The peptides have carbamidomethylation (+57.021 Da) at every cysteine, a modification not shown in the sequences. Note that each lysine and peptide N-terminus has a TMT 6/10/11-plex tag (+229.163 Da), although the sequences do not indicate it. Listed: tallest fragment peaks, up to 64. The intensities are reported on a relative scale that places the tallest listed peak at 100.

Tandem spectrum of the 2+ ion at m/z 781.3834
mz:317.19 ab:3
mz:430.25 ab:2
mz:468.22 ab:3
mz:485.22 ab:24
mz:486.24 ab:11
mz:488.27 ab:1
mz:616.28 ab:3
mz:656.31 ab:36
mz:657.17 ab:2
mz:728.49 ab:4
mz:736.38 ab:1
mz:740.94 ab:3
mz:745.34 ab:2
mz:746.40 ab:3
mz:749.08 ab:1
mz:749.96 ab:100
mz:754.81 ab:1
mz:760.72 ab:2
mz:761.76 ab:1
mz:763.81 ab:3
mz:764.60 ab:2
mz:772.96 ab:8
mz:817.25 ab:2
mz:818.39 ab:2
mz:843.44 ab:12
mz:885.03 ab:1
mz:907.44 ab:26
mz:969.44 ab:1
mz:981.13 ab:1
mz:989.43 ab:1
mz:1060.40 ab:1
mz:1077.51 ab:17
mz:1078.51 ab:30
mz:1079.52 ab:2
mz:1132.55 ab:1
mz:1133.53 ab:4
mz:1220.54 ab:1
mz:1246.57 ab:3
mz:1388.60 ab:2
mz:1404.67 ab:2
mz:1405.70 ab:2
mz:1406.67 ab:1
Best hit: SIWEGCDPVNR
Conf.: 0.99
Chemical formula: C64[13C]4H105N18[15N]O21S | Theoretical neutral mass: 1560.7558 Da | Backbone bonds with an ion: 5 of 10 | Protein match: Prolyl endopeptidase (Prep, O70196) | Location: 250-260 | Stretches of unproven order: G5-D7, P8-R11
Labelled peaks:
317.19,b1
430.25,b2
468.22,y4-NH3
485.22,y4
616.28,b3
745.34,b4
817.25,y7
818.39,y7 iso1
1077.51,b7

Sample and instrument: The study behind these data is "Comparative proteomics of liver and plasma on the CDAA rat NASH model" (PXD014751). The sample was sourced from Rattus norvegicus. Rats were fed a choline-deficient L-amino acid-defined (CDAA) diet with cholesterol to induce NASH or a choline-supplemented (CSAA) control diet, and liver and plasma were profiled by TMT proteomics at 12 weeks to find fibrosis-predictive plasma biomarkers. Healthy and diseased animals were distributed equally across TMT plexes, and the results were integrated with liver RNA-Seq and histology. Sample details: strain: Han Wistar (RjHan:WI); time: 12 weeks on diet; diet: CDAA and CSAA animals mixed in one TMT plex. Protease used: trypsin. Instrument and fragmentation method: Orbitrap Fusion Lumos, CID. Fragment m/z values are accurate only to about 0.5.